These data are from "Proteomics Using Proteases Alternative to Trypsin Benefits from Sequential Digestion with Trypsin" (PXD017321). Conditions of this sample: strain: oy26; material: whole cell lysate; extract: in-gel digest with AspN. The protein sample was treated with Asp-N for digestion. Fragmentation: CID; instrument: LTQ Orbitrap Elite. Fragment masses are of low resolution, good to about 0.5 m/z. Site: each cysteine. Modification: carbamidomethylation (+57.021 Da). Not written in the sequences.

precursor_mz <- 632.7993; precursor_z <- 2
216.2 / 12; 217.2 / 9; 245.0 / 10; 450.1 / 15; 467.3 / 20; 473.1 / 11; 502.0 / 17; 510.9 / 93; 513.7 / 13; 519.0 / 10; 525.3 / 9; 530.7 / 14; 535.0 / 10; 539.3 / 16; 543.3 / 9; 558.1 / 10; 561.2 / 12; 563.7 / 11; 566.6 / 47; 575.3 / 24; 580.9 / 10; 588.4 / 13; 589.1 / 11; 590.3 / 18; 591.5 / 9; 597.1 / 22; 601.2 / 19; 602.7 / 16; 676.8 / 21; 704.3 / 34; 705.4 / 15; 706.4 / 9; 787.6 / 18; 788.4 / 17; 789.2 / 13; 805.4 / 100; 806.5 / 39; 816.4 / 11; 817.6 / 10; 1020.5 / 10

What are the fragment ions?
590.3 y(5) | 704.3 y(6) | 805.4 y(7) | 467.3 y(8)^2 | 1020.5 y(9) | 510.9 y(9)^2 | 575.3 y(10)^2 | 245.0 b(2) | 561.2 b(5) | 566.6 y(10)-H2O^2 | 543.3 b(5)-H2O | 591.5 y(5) iso1 | 705.4 y(6) iso1 | 806.5 y(7) iso1

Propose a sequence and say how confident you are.
1) DESKTNGRTAW [0.99]

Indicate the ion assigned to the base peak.
m/z: 805.4 | Ion: y(7) | Description: the last 7 residues (TNGRTAW), charge 1+

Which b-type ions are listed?
b2 and b5.

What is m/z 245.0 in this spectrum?
The annotation at m/z 245.0 is b(2), which stands for the first 2 residues (DE), charge 1+.